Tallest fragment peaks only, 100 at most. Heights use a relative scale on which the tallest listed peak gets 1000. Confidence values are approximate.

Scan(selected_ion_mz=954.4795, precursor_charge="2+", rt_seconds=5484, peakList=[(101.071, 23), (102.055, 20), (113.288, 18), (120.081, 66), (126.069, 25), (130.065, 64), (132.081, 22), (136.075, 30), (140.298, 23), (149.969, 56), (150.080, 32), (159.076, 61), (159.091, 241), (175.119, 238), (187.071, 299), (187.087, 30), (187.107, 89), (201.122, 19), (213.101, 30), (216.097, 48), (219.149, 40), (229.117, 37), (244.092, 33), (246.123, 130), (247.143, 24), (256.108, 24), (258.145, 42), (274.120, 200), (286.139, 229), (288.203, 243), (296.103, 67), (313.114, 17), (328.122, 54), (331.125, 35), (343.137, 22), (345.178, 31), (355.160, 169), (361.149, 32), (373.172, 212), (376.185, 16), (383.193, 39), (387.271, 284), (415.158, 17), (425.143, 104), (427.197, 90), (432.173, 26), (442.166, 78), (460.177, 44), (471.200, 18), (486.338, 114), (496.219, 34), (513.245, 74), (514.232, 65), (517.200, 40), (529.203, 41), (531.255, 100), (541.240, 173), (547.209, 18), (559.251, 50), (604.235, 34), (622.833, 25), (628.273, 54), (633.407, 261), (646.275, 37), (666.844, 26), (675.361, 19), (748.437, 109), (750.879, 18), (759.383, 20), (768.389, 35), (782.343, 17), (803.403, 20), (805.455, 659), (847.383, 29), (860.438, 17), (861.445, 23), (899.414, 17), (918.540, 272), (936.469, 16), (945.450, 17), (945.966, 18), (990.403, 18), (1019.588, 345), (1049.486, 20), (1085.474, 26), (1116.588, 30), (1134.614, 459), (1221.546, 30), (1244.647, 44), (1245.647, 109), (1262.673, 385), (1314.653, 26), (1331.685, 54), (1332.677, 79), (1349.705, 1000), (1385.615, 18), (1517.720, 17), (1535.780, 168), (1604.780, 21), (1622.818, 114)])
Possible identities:
1. GEVSWSQDTLGDFVVLR, 0.99
PTMs: none
Formula: C85H130N22O28
Calculated monoisotopic mass: 1906.9425 Da
Precursor error: +1.0 ppm
Bonds covered: 15 of 16
Protein: glutamate--tRNA ligase (AXG93_1923s1220, A0A176VFJ1)
Residues: 263-279
Neutral mass: 1906.944 Da
Residues whose order the peaks leave open: G1-E2
Fragment ions: y12 at 1349.71; y7 at 805.46; y10 at 1134.61; y11 at 1262.67; y9 at 1019.59; b2 at 187.07; y3 at 387.27; y8 at 918.54; y5 at 633.41; y2 at 288.20; imm(W) at 159.09; y1 at 175.12; b3 at 286.14; b4 at 373.17; internal SW at 274.12; b5-H2O at 541.24; b4-H2O at 355.16; y13 at 1535.78; internal SW-CO at 246.12; y4 at 486.34; y14 at 1622.82; y11-NH3 at 1245.65; y6 at 748.44; a5 at 531.26; internal VS at 187.11; y12-NH3 at 1332.68; imm(F) at 120.08; a2 at 159.08; y12-H2O at 1331.69; b6-H2O at 628.27; b5 at 559.25; internal SQ at 216.10; a3 at 258.15; internal FV-CO at 219.15; internal WSQD at 517.20; internal EV at 229.12; y13^2 at 768.39; internal SQD at 331.13; internal QD at 244.09; internal SWS at 361.15; a4 at 345.18; y12-NH3^2 at 666.84; internal SQDT at 432.17; y11-H2O^2 at 622.83; internal SW-H2O at 256.11; internal FV at 247.14; imm(Q) at 101.07; y15^2 at 861.45; y14-NH3^2 at 803.40; imm(E) at 102.06; y13-H2O^2 at 759.38; internal EV-CO at 201.12; y12^2 at 675.36; prec-NH3^2 at 945.97; internal SQD-H2O at 313.11

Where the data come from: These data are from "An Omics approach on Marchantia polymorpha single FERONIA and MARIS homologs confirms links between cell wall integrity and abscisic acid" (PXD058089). Sample from Marchantia polymorpha. Experimental condition: run type: fraction series; material: thallus with rhizoids; pooled conditions: Tak-1, Tak-2, Mpfer-1, Mpmri-1; extract: strong cation exchange fractionation; fraction: SCX fraction 7. The proteins had been digested by trypsin. The peptide ions were fragmented by HCD; the mass spectrometer was Q Exactive Plus.